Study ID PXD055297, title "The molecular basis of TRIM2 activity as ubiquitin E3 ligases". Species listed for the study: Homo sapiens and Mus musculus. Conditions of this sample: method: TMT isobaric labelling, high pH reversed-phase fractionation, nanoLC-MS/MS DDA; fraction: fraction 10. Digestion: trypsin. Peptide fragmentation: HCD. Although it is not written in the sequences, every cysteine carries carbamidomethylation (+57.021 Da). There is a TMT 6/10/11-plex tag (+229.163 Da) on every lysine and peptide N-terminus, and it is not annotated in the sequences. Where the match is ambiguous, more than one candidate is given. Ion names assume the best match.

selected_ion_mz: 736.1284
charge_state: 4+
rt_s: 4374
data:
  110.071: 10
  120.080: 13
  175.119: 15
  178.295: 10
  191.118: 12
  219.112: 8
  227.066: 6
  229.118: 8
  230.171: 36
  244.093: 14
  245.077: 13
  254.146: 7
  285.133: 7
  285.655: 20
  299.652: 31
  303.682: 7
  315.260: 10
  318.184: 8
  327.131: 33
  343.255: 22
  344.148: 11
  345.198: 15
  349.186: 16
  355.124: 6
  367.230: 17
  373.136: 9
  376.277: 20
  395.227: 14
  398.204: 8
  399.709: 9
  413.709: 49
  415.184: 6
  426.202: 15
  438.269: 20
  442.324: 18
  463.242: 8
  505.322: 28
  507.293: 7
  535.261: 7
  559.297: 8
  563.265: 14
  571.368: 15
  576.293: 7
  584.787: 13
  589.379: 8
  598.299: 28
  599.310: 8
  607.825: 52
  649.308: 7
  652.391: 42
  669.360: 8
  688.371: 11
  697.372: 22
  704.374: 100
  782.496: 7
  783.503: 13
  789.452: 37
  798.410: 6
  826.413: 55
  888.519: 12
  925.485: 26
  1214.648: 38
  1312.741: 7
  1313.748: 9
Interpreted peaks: 110.071 [immonium H], 120.080 [immonium F], 191.118 [AF-CO internal], 219.112 [AF internal], 227.066 [DE-H2O internal], 229.118 [VE internal], 230.171 [whole tag], 244.093 [QD internal], 245.077 [DE internal], 299.652 [b3 2+], 318.184 [y3-NH3 2+], 327.131 [PND internal], 344.148 [DEV internal], 349.186 [b4 2+], 355.124 [QDE-H2O internal], 367.230 [b1], 373.136 [QDE internal], 376.277 [y1], 395.227 [y4 2+], 413.709 [b5 2+], 415.184 [DEVA internal], 426.202 [PNDV internal], 438.269 [b2], 463.242 [b6 2+], 505.322 [y2], 559.297 [y7 2+], 584.787 [b8 2+], 598.299 [b3], 599.310 [y8-NH3 2+], 607.825 [y8 2+], 649.308 [b9 2+], 652.391 [y3], 697.372 [b4], 789.452 [y4], 826.413 [b5], 888.519 [y5], 925.485 [b6], 1214.648 [y8]
ID: HACVEVQDEVAFIPNDVHFEK
Estimated confidence: almost certain, 99%
Mods: only the fixed ones | Calculated monoisotopic mass: 2940.4846 Da | Mass error: -0.0 ppm | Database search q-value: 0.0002